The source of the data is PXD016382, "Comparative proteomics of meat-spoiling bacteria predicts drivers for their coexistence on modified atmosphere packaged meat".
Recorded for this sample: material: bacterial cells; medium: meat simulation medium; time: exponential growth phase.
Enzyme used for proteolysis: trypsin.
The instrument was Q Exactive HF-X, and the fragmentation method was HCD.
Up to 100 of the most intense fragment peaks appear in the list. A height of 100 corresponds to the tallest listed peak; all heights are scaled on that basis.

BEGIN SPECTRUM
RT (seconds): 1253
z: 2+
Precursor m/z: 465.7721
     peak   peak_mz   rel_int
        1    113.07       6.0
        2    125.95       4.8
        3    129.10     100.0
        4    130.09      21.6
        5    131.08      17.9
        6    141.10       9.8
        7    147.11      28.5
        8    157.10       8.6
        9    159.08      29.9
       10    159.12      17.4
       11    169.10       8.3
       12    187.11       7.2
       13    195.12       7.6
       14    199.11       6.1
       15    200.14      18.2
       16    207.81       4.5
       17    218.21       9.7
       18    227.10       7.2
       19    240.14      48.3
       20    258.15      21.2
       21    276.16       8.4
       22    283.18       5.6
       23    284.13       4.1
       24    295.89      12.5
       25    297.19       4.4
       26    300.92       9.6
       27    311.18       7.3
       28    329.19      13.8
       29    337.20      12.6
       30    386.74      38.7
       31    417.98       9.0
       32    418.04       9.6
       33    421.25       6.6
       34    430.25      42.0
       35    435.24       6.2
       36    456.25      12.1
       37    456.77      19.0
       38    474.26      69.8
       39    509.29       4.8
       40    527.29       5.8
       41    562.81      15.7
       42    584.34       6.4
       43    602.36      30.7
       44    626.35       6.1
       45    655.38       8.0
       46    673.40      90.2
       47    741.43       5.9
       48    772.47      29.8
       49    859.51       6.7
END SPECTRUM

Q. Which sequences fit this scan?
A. ASVAKPTEK
Reliability: 0.99
Also possible: none

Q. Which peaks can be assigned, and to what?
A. y1-H2O at 129.10; y6 at 673.40; y4 at 474.26; b3-H2O at 240.14; y8++ at 430.25; y7++ at 386.74; y5 at 602.36; b2 at 159.08; y7 at 772.47; y1 at 147.11; y1-NH3 at 130.09; b3 at 258.15; prec-H2O++ at 456.77; int AK at 200.14; a2 at 131.08; int SV-CO at 159.12; b4 at 329.19; y6++ at 337.20; y4-H2O at 456.25; y2 at 276.16; int SV-H2O at 169.10; b7 at 655.38; b4-H2O at 311.18; int SV at 187.11; y8 at 859.51; y8-H2O++ at 421.25; y5-H2O at 584.34; int PT at 199.11